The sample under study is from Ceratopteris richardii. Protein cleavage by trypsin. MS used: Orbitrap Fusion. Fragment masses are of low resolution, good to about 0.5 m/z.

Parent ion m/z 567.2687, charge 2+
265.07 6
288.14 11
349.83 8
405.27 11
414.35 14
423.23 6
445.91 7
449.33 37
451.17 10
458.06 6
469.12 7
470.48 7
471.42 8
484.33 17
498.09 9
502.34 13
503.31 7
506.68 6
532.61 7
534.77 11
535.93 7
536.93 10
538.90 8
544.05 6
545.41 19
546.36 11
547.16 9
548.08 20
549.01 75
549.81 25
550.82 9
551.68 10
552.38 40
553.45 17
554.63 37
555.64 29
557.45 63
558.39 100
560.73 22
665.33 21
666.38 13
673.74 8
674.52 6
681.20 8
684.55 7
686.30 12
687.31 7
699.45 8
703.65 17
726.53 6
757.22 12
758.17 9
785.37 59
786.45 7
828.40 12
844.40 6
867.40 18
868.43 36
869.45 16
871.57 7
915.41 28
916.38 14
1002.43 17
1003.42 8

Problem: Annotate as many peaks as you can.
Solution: 558.39 (precursor-H2O++), 552.38 (y4), 449.33 (y7-H2O++), 915.41 (y7), 665.33 (y5), 553.45 (y4 isotope), 1002.43 (y8), 916.38 (y7 isotope), 828.40 (y6), 288.14 (b3-H2O), 405.27 (y3), 451.17 (b4-H2O), 1003.42 (y8 isotope), 469.12 (b4)

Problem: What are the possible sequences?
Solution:
#1 MSSYIFTER: 99%